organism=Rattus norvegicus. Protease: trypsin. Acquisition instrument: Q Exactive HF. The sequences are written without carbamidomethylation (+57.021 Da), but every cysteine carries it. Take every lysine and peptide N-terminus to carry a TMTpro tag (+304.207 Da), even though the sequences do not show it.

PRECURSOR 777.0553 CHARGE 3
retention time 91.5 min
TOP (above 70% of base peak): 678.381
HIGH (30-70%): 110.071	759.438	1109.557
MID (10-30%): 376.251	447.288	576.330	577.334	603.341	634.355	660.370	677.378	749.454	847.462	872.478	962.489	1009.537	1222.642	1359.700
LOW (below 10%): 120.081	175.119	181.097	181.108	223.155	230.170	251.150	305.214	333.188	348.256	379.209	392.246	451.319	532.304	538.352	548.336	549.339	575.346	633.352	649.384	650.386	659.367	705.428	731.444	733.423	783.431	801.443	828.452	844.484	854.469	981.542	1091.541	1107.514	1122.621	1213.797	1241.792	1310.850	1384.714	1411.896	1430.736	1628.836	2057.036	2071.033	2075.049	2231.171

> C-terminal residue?
Arginine, R.

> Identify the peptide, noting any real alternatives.
SAS(+79.97)APTAHLFDSSQLVSAR
Conf.: high, 95%

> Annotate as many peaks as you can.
{"y(1)": 175.12, "y(3)": 333.19, "y(8)": 847.46, "y(9)": 962.49, "y(10)": 1109.56, "y(11)": 1222.64, "y(12)": 1359.70, "y(13)": 1430.74, "y(15)": 1628.84, "b(1)": 392.25, "b(8)": 1107.51, "y(10)-H2O": 1091.54, "b(3)-H3PO4": 532.30, "b(4)-H3PO4": 603.34, "b(6)-H3PO4": 801.44, "b(7)-H3PO4": 872.48, "b(8)-H3PO4": 1009.54, "b(9)-H3PO4": 1122.62, "b(11)-H3PO4": 1384.71, "imm. H": 110.07, "imm. F": 120.08, "intact tag": 305.21}

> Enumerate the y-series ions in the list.
y1, y3, y8, y9, y10, y11, y12, y13 and y15.

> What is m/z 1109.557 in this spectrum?
Ion: y(10). m/z: 1109.557. Corresponds to the last 10 residues (FDSSQLVSAR), charge 1+.